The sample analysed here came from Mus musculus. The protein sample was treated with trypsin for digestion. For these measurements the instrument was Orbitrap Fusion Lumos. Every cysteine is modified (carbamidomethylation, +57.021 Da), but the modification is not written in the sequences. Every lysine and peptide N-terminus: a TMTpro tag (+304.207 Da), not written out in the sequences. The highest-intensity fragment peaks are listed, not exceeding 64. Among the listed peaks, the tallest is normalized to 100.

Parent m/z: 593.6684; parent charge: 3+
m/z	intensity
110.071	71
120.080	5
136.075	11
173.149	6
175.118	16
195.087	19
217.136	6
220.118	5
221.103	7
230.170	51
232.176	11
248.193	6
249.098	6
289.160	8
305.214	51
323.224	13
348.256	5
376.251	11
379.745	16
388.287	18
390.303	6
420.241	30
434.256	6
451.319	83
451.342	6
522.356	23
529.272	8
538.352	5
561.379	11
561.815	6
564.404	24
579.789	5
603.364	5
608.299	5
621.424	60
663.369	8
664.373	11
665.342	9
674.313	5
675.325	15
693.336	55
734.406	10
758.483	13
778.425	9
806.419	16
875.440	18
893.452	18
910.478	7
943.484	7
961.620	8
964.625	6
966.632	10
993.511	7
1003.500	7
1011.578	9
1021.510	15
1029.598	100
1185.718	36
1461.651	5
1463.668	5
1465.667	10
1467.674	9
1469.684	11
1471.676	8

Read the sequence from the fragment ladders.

Charge 3+ and m/z 593.6684 put the neutral mass of the precursor at 1777.983 Da.

y series, C-terminal end first, starting from the mass of water plus a proton (19.018):
y1 451.319: +432.301 = K(+304.21)
y2 564.404: +113.085 = L/I
y3 621.424: +57.020 = G
y4 758.483: +137.059 = H
From: last y ion; to: whole peptide (MH+); difference: 1020.51 = a gap of unknown composition

b series, reading in from the N-terminus, initial value a proton (1.007):
b1 420.241: +419.234 = D with the terminal +304.21
b ion 693.336: +273.095 = a gap (could be C(+57.02) + L/I, or S + W, in either order)
b ion 806.419: +113.083 = L/I
b ion 893.452: +87.033 = S
b ion 1021.510: +128.058 = Q

What the steps support is D<gap 273.095>LSQHGLK; they leave the rest open. Leu and Ile weigh the same, so both are written L.

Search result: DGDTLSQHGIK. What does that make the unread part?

The gap of 273.095 is GDT, calculated 273.096.
Its calculated mass is 1777.982 Da, and the precursor gives 1777.983.

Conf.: 99%
Ions assigned: imm. H 110.07, internal HG 195.09, intact tag 305.21, y4++ 379.75, b1 420.24, y1 451.32, y2 564.40, b8++ 579.79, b9++ 608.30, y3 621.42, a4 665.34, b4-H2O 675.33, b4 693.34, y4 758.48, a5 778.43, b5 806.42, b6-H2O 875.44, b6 893.45, a7 993.51, b7-H2O 1003.50, b7 1021.51